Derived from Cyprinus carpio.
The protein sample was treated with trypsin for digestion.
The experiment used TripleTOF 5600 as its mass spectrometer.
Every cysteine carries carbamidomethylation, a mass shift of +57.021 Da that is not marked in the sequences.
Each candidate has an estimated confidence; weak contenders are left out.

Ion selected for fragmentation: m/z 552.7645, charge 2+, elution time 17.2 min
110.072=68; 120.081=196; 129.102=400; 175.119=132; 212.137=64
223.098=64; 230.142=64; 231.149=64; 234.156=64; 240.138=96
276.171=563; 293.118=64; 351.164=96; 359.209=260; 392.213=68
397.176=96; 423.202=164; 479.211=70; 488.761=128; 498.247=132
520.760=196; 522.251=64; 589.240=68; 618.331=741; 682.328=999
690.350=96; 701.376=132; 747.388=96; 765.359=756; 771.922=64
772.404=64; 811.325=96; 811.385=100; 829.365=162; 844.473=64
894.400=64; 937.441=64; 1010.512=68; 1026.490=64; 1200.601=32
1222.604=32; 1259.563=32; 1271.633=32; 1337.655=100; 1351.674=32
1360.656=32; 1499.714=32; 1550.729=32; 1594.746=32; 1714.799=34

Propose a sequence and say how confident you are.
FKM(+15.99)PSFGM(+15.99)K (near certain)

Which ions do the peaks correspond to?
F immonium (120.08) | y(1)-H2O (129.10) | b(2) (276.17) | y(3) (351.16) | b(3)-CH4SO (359.21) | b(3) (423.20) | y(4) (498.25) | y(6)-CH4SO (618.33) | y(6) (682.33) | b(7)-CH4SO (747.39) | y(7)-CH4SO (765.36) | b(7) (811.39) | y(7) (829.37)

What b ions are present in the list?
b2, b3 and b7.

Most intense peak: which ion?
m/z: 682.328 | Ion: y(6) | Description: the last 6 residues (PSFGMK), charge 1+

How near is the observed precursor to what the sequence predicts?
The error is +0.1 ppm relative to the theoretical m/z of 552.7645.